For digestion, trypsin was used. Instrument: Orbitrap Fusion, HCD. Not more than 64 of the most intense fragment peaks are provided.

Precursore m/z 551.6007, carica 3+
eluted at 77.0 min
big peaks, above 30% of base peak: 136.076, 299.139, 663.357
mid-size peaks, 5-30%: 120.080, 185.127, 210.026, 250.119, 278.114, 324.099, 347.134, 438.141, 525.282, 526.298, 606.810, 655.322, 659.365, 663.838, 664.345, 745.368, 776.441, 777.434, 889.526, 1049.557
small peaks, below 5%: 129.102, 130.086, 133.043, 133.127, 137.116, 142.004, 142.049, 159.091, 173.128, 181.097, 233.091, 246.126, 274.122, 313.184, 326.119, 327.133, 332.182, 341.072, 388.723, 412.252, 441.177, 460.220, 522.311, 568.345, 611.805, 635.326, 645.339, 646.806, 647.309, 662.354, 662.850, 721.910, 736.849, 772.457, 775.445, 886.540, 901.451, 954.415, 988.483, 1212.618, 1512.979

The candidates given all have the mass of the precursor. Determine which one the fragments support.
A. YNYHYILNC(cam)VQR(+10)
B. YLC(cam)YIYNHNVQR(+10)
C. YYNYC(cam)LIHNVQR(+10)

C (YYNYC(cam)LIHNVQR(+10)).

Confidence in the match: 99%
Assignments:
  185.127 y1
  313.184 y2
  412.252 y3
  526.298 y4
  663.357 y5
  332.182 y5++
  776.441 y6
  388.723 y6++
  889.526 y7
  1049.557 y8
  525.282 y8++
  1212.618 y9
  606.810 y9++
  663.838 y10++
  745.368 y11++
  327.133 b2
  441.177 b3
  655.322 y10-NH3++
  736.849 y11-NH3++
  299.139 a2
  246.126 internal-C(cam)L-CO
  250.119 internal-YN-CO
  274.122 internal-C(cam)L
  278.114 internal-YN
  324.099 internal-YC(cam)
  438.141 internal-NYC(cam)
  133.043 imm C(cam)
  136.076 imm Y
  664.345 y10++ M+1